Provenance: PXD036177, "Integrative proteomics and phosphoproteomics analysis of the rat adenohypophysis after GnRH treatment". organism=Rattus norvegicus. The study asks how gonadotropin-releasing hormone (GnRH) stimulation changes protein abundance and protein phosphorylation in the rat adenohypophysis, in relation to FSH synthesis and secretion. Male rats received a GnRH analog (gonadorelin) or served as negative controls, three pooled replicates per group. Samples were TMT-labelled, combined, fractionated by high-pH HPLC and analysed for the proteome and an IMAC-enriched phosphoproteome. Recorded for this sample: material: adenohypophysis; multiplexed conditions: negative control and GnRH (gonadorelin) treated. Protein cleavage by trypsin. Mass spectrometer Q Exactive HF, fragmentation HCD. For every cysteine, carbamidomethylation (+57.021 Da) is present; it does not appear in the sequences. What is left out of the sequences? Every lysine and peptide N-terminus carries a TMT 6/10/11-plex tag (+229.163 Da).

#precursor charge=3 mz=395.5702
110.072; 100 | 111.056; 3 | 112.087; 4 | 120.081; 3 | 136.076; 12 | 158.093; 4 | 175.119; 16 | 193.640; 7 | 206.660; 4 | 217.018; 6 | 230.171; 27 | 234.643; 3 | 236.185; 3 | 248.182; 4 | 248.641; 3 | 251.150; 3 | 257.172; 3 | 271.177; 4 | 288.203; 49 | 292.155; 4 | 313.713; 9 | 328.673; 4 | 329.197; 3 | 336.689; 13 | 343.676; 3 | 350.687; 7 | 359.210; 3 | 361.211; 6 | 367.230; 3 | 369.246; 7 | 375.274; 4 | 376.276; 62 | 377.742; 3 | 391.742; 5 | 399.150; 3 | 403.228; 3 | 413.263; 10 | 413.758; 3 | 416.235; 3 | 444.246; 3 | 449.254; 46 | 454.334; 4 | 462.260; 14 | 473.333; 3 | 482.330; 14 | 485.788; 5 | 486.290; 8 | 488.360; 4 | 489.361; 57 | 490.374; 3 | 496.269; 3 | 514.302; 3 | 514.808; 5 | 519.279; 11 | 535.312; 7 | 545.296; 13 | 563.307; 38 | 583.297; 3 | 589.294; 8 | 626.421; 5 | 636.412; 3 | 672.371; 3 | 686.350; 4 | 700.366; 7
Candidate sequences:
  RLPGEDLR - 0.99
Modifications: only the fixed ones
Calculated mass: 1183.6876 Da
Bonds covered: 6 of 7
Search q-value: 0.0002
Source protein: Peroxisome biogenesis factor 10 (Pex10, D3ZC81)
Taxon: Rattus norvegicus
Precursor neutral mass: 1183.689 Da
What each peak is: y2 = 288.203, b6 2+ = 449.254, cleaved tag = 230.171, y1 = 175.119, b2-NH3 = 482.330, y5 = 589.294, b1 2+ = 193.640, b5 2+ = 391.742, R-NH3 immonium = 112.087, y1-NH3 = 158.093, y6 = 686.350, y2-NH3 = 271.177, y3 = 403.228, int. PGED = 399.150, b4-NH3 = 636.412, y6 2+ = 343.676